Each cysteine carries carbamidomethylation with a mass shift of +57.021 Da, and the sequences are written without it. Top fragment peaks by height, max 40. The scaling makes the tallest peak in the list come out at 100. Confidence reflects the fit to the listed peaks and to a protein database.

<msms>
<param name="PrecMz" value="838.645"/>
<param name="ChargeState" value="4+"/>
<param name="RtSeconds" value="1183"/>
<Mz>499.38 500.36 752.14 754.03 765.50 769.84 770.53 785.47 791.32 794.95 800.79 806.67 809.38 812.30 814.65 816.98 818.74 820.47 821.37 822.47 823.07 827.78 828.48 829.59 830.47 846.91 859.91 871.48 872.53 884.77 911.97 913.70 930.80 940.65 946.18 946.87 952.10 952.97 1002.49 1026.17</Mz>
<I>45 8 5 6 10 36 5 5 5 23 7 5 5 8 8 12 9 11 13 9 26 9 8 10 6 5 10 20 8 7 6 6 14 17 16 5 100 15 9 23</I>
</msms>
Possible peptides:
  FEAGQSHAGVVQYSHNQM[Oxidation]QEHVGLSDPNIR | probable
Explained intensity: 53%
Backbone bonds with an ion: 10 of 29
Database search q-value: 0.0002
Species: Equus caballus
Observed mass: 3350.551 Da
Labelled peaks: 499.38 (y4); 500.36 (y4 isotope); 794.95 (b21^3); 814.65 (y7); 820.47 (y14^2); 828.48 (b8); 871.48 (y8); 872.53 (y8 isotope); 940.65 (y25^3); 946.18 (y16^2); 952.10 (b26^3); 1002.49 (y27^3); 1026.17 (y28^3)

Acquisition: The sample was sourced from Equus caballus. Tissue homogenized in RIPA buffer, SDS-PAGE, gel bands excised, in-gel trypsin digestion; nanoLC on PepMap C18 with a 60 min gradient, Orbitrap Fusion positive mode, DDA with CID ion-trap MS/MS. Digestion enzyme: trypsin. The mass spectrometer was Orbitrap Fusion. Fragment masses are of low resolution, good to about 0.5 m/z.